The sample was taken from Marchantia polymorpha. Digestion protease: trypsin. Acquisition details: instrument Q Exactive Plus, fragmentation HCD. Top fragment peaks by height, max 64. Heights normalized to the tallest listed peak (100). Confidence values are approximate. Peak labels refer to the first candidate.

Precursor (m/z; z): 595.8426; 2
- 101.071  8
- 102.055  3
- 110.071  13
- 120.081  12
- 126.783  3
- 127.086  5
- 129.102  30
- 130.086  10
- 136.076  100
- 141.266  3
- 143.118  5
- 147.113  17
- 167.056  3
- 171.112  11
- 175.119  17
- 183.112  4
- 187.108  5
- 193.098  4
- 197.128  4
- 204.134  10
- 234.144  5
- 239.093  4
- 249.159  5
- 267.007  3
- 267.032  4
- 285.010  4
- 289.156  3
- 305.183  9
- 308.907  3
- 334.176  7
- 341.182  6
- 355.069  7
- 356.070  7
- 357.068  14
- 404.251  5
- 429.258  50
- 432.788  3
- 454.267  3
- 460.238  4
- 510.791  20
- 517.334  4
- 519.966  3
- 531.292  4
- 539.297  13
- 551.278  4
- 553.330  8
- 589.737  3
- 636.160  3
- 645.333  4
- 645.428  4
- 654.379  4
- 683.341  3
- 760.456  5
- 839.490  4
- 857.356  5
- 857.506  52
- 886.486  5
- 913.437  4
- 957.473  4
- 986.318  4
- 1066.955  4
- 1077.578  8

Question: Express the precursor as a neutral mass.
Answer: By the relation M = (m/z − 1.00728) × 2, M is 1189.671 Da.

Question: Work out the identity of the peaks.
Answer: 136.076 [Imm-Y] | 857.506 [y8+] | 429.258 [y8++] | 129.102 [y1-H2O+] | 510.791 [y9++] | 147.113 [y1+] | 539.297 [y10++] | 171.112 [b2+] | 204.134 [y2+] | 130.086 [y1-NH3+] | 305.183 [y3+] | 553.330 [PDKIV internal] | 334.176 [b3+] | 341.182 [PDK internal] | 143.118 [a2+] | 404.251 [y4+] | 760.456 [y7+] | 187.108 [y2-NH3+] | 839.490 [y8-H2O+] | 645.428 [y6+] | 517.334 [y5+] | 654.379 [PDKIVT internal] | 454.267 [PDKI internal]

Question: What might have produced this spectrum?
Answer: IGYPDKIVTGK
Probability correct: 0.99

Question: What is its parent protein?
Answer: Dihydrolipoyl dehydrogenase (AXG93_369s1030, A0A176VSI1), residues 218 to 228.

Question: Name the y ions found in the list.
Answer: y1, y2, y3, y4, y5, y6, y7, y8, y9 and y10.

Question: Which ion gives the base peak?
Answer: Peak at m/z 136.076, assigned Imm-Y: the immonium ion of tyrosine.